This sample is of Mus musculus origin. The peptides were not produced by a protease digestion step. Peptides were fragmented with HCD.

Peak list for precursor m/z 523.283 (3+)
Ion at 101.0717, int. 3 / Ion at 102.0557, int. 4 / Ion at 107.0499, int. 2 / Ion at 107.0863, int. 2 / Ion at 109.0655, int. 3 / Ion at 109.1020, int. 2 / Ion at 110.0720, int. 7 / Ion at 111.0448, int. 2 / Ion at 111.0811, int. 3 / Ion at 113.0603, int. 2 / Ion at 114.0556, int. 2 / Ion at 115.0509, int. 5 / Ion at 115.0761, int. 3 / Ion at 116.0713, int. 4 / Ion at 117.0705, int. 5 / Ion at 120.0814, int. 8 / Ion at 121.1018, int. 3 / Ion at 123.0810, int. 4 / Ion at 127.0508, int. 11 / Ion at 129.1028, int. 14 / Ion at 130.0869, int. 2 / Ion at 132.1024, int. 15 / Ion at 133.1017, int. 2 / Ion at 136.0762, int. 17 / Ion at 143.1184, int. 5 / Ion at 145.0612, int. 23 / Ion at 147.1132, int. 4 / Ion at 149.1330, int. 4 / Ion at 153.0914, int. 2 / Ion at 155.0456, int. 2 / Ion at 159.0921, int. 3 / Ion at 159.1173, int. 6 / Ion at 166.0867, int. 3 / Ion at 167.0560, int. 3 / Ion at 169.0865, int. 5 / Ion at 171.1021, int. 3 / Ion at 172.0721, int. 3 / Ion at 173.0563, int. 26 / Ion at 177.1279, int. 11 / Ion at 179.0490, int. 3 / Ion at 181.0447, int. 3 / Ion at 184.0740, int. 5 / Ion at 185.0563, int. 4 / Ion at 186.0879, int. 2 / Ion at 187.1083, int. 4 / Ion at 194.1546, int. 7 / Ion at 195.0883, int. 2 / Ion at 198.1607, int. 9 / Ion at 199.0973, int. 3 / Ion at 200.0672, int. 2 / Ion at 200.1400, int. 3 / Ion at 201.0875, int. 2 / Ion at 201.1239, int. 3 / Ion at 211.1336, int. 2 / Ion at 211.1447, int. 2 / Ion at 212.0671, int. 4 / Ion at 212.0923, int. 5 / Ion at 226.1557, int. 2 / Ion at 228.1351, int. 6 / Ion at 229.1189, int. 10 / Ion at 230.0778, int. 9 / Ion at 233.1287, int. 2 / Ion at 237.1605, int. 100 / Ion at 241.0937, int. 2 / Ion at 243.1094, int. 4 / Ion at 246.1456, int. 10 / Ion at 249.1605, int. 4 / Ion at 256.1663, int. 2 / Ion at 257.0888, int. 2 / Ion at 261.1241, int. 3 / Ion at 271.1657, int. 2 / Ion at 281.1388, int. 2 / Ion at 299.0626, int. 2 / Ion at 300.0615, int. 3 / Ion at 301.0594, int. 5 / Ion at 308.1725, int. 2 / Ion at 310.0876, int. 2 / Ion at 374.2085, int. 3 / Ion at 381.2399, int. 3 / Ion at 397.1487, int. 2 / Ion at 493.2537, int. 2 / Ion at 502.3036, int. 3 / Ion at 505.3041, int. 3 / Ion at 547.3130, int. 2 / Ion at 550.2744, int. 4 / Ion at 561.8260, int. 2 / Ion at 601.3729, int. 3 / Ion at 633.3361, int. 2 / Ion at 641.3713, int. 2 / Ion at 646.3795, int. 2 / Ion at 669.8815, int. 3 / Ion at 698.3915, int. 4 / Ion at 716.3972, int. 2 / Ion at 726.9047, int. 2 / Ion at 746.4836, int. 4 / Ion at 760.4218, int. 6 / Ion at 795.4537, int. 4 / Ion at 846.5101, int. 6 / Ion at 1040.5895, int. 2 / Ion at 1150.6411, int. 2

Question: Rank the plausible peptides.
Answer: DGGGGALGHPKVYINL (confidence 0.99)

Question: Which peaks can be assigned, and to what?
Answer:
110.0720,H immonium
132.1024,y1
136.0762,Y immonium
145.0612,a2
155.0456,b2-H2O
172.0721,internal GGG
173.0563,b2
186.0879,internal GGA
212.0671,b3-H2O
228.1351,y2-H2O
229.1189,y2-NH3
230.0778,b3
243.1094,internal GGGA
246.1456,y2
308.1725,internal LGH
397.1487,b6-H2O
601.3729,internal PKVYI
641.3713,y12²⁺
669.8815,y13²⁺
698.3915,y14²⁺
726.9047,y15²⁺
846.5101,y7
1040.5895,y9

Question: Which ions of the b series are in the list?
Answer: b2 and b3.

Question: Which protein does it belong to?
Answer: NADH dehydrogenase [ubiquinone] iron-sulfur protein 6, mitochondrial (Ndufs6, P52503), residues 80 to 95.

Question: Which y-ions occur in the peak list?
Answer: y1, y2, y7, y9, y12, y13, y14 and y15.

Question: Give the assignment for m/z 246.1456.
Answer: You are looking at y2 at m/z 246.1456, which corresponds to the last 2 residues (NL), charge 1+.